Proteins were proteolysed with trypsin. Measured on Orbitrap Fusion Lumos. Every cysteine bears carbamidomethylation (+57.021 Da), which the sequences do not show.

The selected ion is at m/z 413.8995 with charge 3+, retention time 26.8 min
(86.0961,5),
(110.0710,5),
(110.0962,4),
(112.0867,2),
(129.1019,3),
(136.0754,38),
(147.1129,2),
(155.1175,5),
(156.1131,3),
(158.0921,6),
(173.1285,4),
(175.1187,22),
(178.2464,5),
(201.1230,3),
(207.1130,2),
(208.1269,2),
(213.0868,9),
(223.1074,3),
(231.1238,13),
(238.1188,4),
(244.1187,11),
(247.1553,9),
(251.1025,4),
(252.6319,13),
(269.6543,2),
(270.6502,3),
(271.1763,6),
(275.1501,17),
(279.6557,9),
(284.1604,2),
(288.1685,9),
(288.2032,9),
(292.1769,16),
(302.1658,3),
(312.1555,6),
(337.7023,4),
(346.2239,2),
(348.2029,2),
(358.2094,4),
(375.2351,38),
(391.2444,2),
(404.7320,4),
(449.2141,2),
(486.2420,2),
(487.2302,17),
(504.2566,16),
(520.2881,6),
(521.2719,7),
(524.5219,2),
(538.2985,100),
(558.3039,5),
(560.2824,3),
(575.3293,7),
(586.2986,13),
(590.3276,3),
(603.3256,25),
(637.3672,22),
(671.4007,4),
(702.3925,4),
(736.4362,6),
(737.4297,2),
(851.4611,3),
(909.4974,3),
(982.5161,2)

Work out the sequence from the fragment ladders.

With m/z 413.8995 and charge 3+, the precursor has a neutral mass of 1238.677 Da.

y ions, from the C-terminus, starting at water plus a proton (19.018):
y1 175.1187: +156.1009 = R
y2 288.2032: +113.0845 = L/I
y3 375.2351: +87.0319 = S
y4 538.2985: +163.0634 = Y
y5 637.3672: +99.0687 = V
y6 736.4362: +99.0690 = V
y7 851.4611: +115.0249 = D
From the last y ion to the whole peptide (MH+): 388.22 = a stretch of undetermined residues

b series | from N-terminus | start H+ (1.007):
b1 155.1175: +154.1102 = K with the terminal +26.02
b2 292.1769: +137.0594 = H
b4 504.2566: +212.0797 = a gap consistent with D + P
b5 603.3256: +99.0690 = V
b6 702.3925: +99.0669 = V

From b 292.1769, y 851.4611 and the neutral mass: 97.05 = P

Spectrum assigned to (+26.02)-KHPDVVYSLR (calc. 1238.677 Da). Caveat: nothing in these steps tells L from I.

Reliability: 0.90
Fragment ions:
L/I immonium 86.10
H immonium 110.07
R-17 immonium 112.09
Y immonium 136.08
b1 155.12
y1-17 158.09
internal-SL-28 173.13
y1 175.12
internal-SL 201.12
internal-PD 213.09
internal-YS-28 223.11
b4-17^2 244.12
internal-YS 251.10
b4^2 252.63
y4^2 269.65
y2-17 271.18
b2-17 275.15
y2 288.20
b2 292.18
b5^2 302.17
internal-PDV 312.16
y3-17 358.21
y3 375.24
internal-HPDV 449.21
b4-18 486.24
b4-17 487.23
b4 504.26
y4-18 520.29
y4-17 521.27
y4 538.30
a5 575.33
b5-17 586.30
b5 603.33
y5 637.37
b6 702.39
y6 736.44
y7 851.46